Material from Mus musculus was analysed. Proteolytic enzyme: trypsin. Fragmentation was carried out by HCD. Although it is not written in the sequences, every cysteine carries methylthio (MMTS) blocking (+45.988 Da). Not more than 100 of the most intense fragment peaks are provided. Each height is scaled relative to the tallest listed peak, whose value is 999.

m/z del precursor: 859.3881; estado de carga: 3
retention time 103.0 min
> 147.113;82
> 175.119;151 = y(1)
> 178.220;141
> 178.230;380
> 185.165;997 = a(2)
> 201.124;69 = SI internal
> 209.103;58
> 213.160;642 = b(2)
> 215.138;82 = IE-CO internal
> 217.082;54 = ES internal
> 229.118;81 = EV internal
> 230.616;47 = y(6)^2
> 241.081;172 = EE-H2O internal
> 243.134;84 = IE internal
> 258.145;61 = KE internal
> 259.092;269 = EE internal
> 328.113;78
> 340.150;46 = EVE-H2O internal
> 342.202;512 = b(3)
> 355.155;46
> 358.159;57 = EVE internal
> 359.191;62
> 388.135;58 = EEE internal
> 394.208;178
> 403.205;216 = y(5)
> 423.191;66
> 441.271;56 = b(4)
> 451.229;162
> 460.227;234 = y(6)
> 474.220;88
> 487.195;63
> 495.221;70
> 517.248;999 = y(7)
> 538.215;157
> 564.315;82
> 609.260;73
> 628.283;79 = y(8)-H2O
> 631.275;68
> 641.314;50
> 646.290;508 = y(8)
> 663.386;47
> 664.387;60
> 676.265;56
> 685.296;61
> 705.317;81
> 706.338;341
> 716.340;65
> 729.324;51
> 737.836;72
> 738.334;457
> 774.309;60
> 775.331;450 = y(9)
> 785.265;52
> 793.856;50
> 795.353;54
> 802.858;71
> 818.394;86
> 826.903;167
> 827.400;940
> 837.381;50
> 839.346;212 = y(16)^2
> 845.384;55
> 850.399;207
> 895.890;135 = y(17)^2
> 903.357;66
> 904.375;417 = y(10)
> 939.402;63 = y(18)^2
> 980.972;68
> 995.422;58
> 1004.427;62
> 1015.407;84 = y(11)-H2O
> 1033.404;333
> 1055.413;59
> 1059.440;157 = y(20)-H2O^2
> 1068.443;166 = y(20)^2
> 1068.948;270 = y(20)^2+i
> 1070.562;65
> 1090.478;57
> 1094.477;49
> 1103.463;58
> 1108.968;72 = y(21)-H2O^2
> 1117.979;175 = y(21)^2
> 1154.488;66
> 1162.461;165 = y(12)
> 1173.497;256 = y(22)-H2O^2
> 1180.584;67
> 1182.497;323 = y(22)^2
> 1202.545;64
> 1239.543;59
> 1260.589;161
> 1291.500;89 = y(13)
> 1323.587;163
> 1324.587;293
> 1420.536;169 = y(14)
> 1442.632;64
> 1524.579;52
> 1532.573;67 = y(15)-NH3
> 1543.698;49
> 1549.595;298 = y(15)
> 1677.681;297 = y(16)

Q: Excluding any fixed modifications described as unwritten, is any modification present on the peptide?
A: No, none to report.

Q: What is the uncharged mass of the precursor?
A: The expression (m/z − 1.00728) × 3 evaluates to 2575.142 Da.

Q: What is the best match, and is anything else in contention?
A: VIEVEESIKEEEEEEEEGGGGGGR
Certainty: 0.99
Competing matches: n/a

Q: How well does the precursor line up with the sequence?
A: m/z calculated: 859.3876. Resulting error: +0.6 ppm.

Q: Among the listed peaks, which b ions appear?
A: b2, b3 and b4.